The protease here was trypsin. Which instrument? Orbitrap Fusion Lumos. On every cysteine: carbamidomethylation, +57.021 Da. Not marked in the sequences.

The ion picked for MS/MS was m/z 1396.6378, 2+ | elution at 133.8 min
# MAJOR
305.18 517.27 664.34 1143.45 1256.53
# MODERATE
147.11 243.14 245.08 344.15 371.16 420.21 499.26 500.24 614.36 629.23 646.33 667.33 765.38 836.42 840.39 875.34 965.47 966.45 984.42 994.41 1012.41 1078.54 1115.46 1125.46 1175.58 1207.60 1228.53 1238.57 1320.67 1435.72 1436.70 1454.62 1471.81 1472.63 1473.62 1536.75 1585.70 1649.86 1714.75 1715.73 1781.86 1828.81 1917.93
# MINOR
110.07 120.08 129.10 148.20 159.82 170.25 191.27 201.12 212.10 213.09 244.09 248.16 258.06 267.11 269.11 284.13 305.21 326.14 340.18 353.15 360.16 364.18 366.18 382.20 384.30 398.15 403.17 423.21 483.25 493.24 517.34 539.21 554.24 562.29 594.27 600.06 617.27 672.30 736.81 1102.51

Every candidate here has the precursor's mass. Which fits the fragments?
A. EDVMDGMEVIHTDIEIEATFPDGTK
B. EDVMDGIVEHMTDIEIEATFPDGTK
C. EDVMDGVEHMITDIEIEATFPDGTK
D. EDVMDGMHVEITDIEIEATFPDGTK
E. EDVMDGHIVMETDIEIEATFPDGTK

Option C. The b and y ions that match come to 20 for A, 20 for B, 25 for C, 22 for D and 20 for E.

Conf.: 99%
Annotation: imm(H) = 110.07, imm(F) = 120.08, y1-H2O = 129.10, y1 = 147.11, internal PD = 213.09, internal IE = 243.14, b2 = 245.08, y2 = 248.16, internal HM = 269.11, y3 = 305.18, b3-H2O = 326.14, b3 = 344.15, internal FPD = 360.16, internal VEH = 366.18, internal PDGT = 371.16, internal EHM = 398.15, internal VMDG = 403.17, y4 = 420.21, y5-H2O = 499.26, y5-NH3 = 500.24, y5 = 517.27, b6-H2O = 629.23, y6-H2O = 646.33, y6 = 664.34, b13++ = 736.81, y7 = 765.38, y8 = 836.42, b8 = 875.34, y9 = 965.47, a9 = 984.42, b9-H2O = 994.41, b9 = 1012.41, y10 = 1078.54, a10 = 1115.46, b10 = 1143.45, y11 = 1207.60, b11 = 1256.53, y12 = 1320.67, y13 = 1435.72, b13-H2O = 1454.62, b13 = 1472.63, y14 = 1536.75, b14 = 1585.70, y15 = 1649.86, b15 = 1714.75, y17 = 1917.93